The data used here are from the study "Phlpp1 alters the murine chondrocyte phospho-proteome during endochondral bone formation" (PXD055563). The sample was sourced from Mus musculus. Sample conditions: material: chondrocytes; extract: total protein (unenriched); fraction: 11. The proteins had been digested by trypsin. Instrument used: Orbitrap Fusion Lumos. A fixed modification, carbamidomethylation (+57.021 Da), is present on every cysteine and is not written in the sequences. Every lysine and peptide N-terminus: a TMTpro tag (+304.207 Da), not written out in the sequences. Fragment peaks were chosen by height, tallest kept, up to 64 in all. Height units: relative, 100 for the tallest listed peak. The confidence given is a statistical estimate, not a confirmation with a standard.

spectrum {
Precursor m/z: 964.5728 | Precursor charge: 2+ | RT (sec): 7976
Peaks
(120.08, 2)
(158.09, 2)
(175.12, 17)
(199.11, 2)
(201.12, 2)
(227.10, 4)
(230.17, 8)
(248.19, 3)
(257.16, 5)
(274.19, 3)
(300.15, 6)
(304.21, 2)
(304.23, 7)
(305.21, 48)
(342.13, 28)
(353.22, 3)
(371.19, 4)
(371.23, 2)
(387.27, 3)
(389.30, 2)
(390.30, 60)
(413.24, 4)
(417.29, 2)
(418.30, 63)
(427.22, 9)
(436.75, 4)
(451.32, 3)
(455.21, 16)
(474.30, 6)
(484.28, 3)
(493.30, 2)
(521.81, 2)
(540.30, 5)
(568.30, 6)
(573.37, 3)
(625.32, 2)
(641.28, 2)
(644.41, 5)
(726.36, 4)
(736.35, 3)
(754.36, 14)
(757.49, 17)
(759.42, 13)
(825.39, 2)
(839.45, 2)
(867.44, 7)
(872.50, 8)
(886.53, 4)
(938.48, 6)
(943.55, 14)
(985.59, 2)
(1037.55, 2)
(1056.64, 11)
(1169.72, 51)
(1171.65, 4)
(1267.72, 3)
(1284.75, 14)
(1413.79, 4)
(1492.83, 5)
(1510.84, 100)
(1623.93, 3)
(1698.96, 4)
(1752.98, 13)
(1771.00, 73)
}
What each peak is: 175.12 -> y1 +R, 274.19 -> y2 +V, 387.27 -> y3 +I, 474.30 -> y4 +S, 573.37 -> y5 +V, 757.49 -> y7 +IA, 886.53 -> y8 +E, 943.55 -> y9 +G, 1056.64 -> y10 +L, 1169.72 -> y11 +I, 1413.79 -> y13 +ED, 1510.84 -> y14 +P, 418.30 -> b1 +I, 759.42 -> b4 +PED, 872.50 -> b5 +I, 985.59 -> b6 +L, 1171.65 -> b8 +GE, 158.09 -> y1-NH3, 257.16 -> y2-NH3, 1267.72 -> y12-NH3, 1492.83 -> y14-H2O, 390.30 -> a1, 199.11 -> internal PE-CO, 201.12 -> internal SI, 227.10 -> internal PE, 300.15 -> internal LGE, 342.13 -> internal PED, 371.19 -> internal GEIA, 371.23 -> internal IAVS, 413.24 -> internal ILGE, 455.21 -> internal PEDI, 568.30 -> internal PEDIL, 625.32 -> internal PEDILG, 305.21 -> cleaved tag
Potential peptides:
#1 IPEDILGEIAVSIVR (99%)
Modifications: only the fixed ones | Elemental formula: C81[13C]7H151N19[15N]2O26 | Error: -0.2 ppm | Intensity explained: 71% | Bonds covered: 12 of 14 | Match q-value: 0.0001 | Protein: Dual specificity mitogen-activated protein kinase kinase 3 (Map2k3, O09110) | Protein positions: 161-175 | Organism: Mus musculus | Observed mass: 1927.131 Da | Residues the ladder does not order: E3-D4, I9-A10